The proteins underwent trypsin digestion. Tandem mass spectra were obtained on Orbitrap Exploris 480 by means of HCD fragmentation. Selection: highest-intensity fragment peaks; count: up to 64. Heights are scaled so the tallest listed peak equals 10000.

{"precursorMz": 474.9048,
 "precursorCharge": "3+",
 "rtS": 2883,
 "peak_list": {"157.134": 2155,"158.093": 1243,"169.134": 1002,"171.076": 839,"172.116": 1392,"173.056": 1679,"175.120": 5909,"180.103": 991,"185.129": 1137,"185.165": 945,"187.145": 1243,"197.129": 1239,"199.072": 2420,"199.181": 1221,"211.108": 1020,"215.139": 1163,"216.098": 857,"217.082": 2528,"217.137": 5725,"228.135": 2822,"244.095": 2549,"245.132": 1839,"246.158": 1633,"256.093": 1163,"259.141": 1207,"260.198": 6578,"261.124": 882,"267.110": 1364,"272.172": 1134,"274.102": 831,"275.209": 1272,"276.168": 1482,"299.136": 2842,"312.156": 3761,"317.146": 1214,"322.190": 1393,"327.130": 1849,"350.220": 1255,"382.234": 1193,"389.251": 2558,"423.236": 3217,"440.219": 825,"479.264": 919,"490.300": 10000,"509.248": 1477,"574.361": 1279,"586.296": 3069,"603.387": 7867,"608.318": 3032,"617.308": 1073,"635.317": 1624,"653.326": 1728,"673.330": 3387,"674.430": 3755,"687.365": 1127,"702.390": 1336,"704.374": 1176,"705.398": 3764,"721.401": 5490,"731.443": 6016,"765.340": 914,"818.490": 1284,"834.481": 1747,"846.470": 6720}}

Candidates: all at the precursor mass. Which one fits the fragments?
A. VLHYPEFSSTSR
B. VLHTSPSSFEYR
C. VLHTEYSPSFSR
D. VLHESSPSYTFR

Answer: D
Matched b and y ions per candidate: 2 for A, 2 for B, 2 for C and 8 for D.

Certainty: very strong, 99%
Fragment assignments:
ion	m/z
y1-NH3	158.093
y1	175.120
a2	185.165
y2	322.190
b3	350.220
y3	423.236
b4	479.264
y4	586.296
b6-H2O	635.317
b6	653.326
y5	673.330
Probable co-eluting peptide: TDGALTITR (2+), giving b2 217.082, b3 274.102, y2 276.168, y3 389.251, y4 490.300, y5 603.387, y7 731.443, y8 846.470